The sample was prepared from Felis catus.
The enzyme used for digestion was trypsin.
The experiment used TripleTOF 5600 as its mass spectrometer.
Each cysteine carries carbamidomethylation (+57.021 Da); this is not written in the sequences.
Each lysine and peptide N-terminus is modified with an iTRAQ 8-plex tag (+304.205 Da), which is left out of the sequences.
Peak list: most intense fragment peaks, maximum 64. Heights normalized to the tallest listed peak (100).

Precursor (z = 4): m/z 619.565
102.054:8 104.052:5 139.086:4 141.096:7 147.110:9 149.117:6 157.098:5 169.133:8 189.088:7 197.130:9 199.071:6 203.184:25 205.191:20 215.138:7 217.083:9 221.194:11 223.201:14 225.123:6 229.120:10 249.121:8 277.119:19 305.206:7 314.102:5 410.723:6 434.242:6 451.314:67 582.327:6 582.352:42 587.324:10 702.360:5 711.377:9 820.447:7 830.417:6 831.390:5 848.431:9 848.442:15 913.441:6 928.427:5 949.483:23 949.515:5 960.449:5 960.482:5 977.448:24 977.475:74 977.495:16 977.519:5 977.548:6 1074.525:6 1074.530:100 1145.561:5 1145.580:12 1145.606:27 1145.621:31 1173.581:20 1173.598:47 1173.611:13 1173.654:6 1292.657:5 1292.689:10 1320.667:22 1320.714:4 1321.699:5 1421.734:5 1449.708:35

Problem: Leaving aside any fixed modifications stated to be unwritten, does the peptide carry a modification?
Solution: None.

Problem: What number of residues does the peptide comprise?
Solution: The peptide has 15 residues.

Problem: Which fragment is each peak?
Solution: {"b_6": 1074.530, "b_5": 977.475, "y_1": 451.314, "y_2": 582.352, "b_9": 1449.708, "a_7": 1145.606, "a_5": 949.483, "b_8": 1320.667, "b_4": 848.442, "b_7": 1173.611, "SE internal": 217.083, "imm(E)": 102.054, "SE-CO internal": 189.088, "a_4": 820.447, "b_4-H2O": 830.417, "SE-H2O internal": 199.071, "y_5": 913.441, "b_5-NH3": 960.449, "b_3-NH3": 702.360, "imm(M)": 104.052}

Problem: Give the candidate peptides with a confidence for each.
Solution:
1. EREEEPVFELDSEMK, probability 99%

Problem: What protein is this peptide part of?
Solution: Titin (TTN, A0ABI8A553), residues 28322 to 28336.

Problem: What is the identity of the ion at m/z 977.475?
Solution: The peak at m/z 977.475 is assigned to b_5, which represents the first 5 residues (EREEE), charge 1+.

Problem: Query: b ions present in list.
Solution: b4, b5, b6, b7, b8 and b9.

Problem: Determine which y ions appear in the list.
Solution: y1, y2 and y5.